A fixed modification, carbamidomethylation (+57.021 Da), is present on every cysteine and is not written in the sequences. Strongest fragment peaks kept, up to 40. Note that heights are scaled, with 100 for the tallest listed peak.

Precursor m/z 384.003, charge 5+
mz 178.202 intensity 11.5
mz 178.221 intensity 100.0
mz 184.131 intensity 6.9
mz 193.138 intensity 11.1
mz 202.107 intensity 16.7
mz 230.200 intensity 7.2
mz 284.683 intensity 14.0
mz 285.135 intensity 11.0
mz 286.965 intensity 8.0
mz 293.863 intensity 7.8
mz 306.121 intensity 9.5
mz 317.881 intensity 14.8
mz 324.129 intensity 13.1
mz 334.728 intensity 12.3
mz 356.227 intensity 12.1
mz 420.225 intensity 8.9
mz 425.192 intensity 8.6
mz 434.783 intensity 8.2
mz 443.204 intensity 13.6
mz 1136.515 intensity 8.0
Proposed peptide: FHTGLVDAHLYCLK[GG]K
Reliability: 55%
Observed mass: 1914.979 Da
Peaks accounted for:
443.204 b4
285.135 b2
425.192 b4-H2O

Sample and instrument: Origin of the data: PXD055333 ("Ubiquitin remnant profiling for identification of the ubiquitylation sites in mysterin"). Sample origin: Homo sapiens. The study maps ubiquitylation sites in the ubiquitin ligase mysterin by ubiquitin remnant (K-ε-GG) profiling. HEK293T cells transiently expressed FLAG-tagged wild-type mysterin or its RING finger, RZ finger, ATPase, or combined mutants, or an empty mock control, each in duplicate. Experimental condition: strain: HEK293T; material: cells; genotype: mysterin RING finger mutant (H4014N) overexpression; extract: K-ε-GG ubiquitin remnant peptide enrichment. Proteins were cut into peptides with trypsin. The instrument was Orbitrap Fusion Lumos, and the fragmentation method was HCD.